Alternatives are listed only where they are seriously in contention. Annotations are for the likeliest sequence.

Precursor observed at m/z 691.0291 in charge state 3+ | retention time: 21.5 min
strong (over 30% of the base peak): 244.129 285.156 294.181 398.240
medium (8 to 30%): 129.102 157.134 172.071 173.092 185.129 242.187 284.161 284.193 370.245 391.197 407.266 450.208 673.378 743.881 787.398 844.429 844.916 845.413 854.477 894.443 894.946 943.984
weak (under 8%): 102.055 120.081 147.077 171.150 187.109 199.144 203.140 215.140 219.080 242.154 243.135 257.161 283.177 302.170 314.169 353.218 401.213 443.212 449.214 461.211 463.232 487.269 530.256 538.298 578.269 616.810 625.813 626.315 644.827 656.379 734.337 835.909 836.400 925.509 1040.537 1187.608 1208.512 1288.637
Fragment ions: 401.213 = y3 | 530.256 = y4 | 854.477 = y7 | 925.509 = y8 | 1040.537 = y9 | 1187.608 = y10 | 1288.637 = y11 | 644.827 = y11^2+ | 743.881 = y13^2+ | 787.398 = y14^2+ | 844.916 = y15^2+ | 894.443 = y16^2+ | 943.984 = y17^2+ | 185.129 = b2 | 284.193 = b3 | 835.909 = y15-H2O^2+ | 836.400 = y15-NH3^2+ | 157.134 = a2 | 314.169 = internal VVD | 102.055 = Imm-E | 120.081 = Imm-F | 845.413 = y15^2+ 13C | 894.946 = y16^2+ 13C
Suggested sequence: AIVVDSPTTFDAPVKEPER (prob. 0.99)
Molecular formula: C92H147N23O31
Error: +1.0 ppm
Backbone bonds with an ion: 12 of 18
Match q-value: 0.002
Protein: Aldehyde:ferredoxin oxidoreductase (SAMN02745219_01163, A0A1M6EA57)
Measured neutral mass: 2070.065 Da

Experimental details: Peptides were produced with trypsin as the protease. Peptides were fragmented with HCD and the spectra were recorded on Orbitrap Exploris 480.